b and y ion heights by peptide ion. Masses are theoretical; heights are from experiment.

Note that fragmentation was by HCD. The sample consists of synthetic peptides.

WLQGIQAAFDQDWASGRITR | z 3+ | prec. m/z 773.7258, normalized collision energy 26
175.1190 (41) = y1;
273.1795 (150) = y4++;
276.1666 (6) = y2;
300.1707 (512) = b2;
380.7249 (7) = y7++;
389.2507 (6) = y3;
428.2292 (247) = b3;
473.7645 (97) = y8++;
485.2507 (118) = b4;
531.2780 (11) = y9++;
595.3073 (159) = y10++;
598.3348 (123) = b5;
652.8207 (82) = y11++;
726.3549 (199) = y12++;
761.8735 (365) = y13++;
797.3920 (489) = y14++;
861.4213 (712) = y15++;
917.9634 (167) = y16++;
946.4741 (999) = y17++;
1010.5034 (923) = y18++;
1067.0454 (153) = y19++;
1189.6073 (23) = y10

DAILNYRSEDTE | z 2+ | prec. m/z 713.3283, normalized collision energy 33
148.0604 (234) = y1;
187.0713 (454) = b2;
249.1081 (211) = y2;
300.1554 (637) = b3;
364.1351 (16) = y3;
413.2395 (51) = b4;
527.2824 (13) = b5;
690.3457 (16) = b6;
736.3108 (197) = y6;
846.4468 (51) = b7;
899.3741 (368) = y7;
1013.4171 (929) = y8;
1062.5215 (74) = b9;
1126.5011 (999) = y9;
1177.5483 (163) = b10;
1239.5852 (83) = y10;
1278.5961 (19) = b11

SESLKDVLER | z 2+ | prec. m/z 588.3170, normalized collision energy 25
175.1190 (155) = y1;
217.0819 (214) = b2;
304.1139 (232) = b3;
304.1616 (42) = y2;
380.2216 (67) = y6++;
417.1980 (58) = b4;
417.2456 (69) = y3;
436.7636 (76) = y7++;
480.2797 (999) = y8++;
516.3140 (193) = y4;
544.8010 (82) = y9++;
545.2930 (59) = b5;
631.3409 (414) = y5;
660.3199 (105) = b6;
759.4359 (255) = y6;
872.5200 (54) = y7;
959.5520 (157) = y8;
1001.5150 (47) = b9